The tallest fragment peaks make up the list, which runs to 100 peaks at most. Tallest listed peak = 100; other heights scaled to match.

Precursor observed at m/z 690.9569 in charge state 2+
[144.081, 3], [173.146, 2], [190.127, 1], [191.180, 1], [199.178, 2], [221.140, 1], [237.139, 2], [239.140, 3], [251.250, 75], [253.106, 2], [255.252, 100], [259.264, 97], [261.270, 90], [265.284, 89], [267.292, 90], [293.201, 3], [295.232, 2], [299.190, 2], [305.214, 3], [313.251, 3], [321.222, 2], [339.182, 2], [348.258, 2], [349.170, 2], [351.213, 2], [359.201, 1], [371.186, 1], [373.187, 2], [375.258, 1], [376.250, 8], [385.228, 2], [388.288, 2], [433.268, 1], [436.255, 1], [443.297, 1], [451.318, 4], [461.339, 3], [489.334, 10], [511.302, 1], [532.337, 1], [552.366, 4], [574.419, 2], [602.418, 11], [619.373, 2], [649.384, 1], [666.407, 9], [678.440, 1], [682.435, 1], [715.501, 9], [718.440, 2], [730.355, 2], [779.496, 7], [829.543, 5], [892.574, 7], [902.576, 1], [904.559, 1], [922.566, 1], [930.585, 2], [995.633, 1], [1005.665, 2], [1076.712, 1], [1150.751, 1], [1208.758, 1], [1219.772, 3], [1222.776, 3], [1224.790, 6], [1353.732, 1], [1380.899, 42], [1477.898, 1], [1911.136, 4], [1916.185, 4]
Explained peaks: 451.318 (y1 +K(tmtpro)), 552.366 (y2 +T), 666.407 (y3 +N), 779.496 (y4 +L), 892.574 (y5 +L), 1005.665 (y6 +I), 376.250 (b1 +(tmtpro)-A), 489.334 (b2 +I), 602.418 (b3 +L), 715.501 (b4 +L), 829.543 (b5 +N), 930.585 (b6 +T), 649.384 (y3-NH3), 348.258 (a1), 461.339 (a2), 574.419 (a3), 682.435 (p-NH3++), 1380.899 (p), 305.214 (intact tag)
Peptide call: (tmtpro)-AILLNTK(tmtpro) (confidence 90%)
PTMs: a TMTpro tag on the N-terminus and a TMTpro tag on K7 | Chemical formula: C51[13C]14H115N11[15N]4O16 | Error: -0.4 ppm | Matched intensity: 17% | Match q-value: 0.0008 | Neutral mass: 1379.899 Da | Order not fixed by the main ion series: none

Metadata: Sample source (organism): Cricetulus griseus. Sample conditions: run type: fraction series; strain: CHO-K1 GS; material: cells; extract: tryptic peptides, high pH reversed-phase fraction; fraction: fraction 4. For digestion, trypsin was used. Data were collected on timsTOF Pro.